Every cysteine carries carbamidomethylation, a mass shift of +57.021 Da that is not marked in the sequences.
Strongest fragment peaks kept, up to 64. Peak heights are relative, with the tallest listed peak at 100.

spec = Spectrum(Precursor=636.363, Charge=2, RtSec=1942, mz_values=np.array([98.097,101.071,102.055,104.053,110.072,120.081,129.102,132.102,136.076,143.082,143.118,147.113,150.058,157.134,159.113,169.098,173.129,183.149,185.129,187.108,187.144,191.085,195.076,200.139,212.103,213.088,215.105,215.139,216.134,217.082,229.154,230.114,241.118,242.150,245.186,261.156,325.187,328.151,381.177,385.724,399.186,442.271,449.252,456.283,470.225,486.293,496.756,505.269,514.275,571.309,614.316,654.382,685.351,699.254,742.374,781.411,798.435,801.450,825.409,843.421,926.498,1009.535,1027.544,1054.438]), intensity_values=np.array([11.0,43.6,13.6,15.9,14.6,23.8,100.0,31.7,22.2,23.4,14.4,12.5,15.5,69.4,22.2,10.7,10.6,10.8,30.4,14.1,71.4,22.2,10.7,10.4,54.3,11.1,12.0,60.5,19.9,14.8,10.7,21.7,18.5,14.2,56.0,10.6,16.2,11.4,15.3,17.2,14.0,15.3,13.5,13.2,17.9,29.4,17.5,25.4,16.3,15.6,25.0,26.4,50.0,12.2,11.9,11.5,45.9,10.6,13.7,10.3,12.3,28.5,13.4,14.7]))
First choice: ALKEENIQTLL
Posterior probability: 99%
PTMs: none; Formula: C56H98N14O19; Theoretical neutral mass: 1270.7133 Da; Matched intensity: 34%; Bonds covered: 8 of 10; Taxon: Homo sapiens; Observed mass: 1270.711 Da; Termini: one end was not made by the enzyme; Order not fixed by the main ion series: A1-L2, K3-E4
Fragment annotation:
101.07: immonium Q
102.06: immonium E
132.10: y(1)
157.13: a(2)
185.13: b(2)
245.19: y(2)
442.27: b(4)
456.28: y(4)-H2O
505.27: b(9)-H2O 2+
514.28: b(9) 2+
571.31: b(5)
685.35: b(6)
781.41: b(7)-NH3
798.44: b(7)
926.50: b(8)
1009.54: b(9)-H2O
1027.54: b(9)

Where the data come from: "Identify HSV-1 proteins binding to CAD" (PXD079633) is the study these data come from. The sample comes from Homo sapiens. Conditions of this sample: strain: HEK293T; material: cell lysate; genotype: overexpression of Flag-tagged CAD; treatment: HSV-1 infection. Digest: trypsin. Mass spectrometer Q Exactive, fragmentation HCD.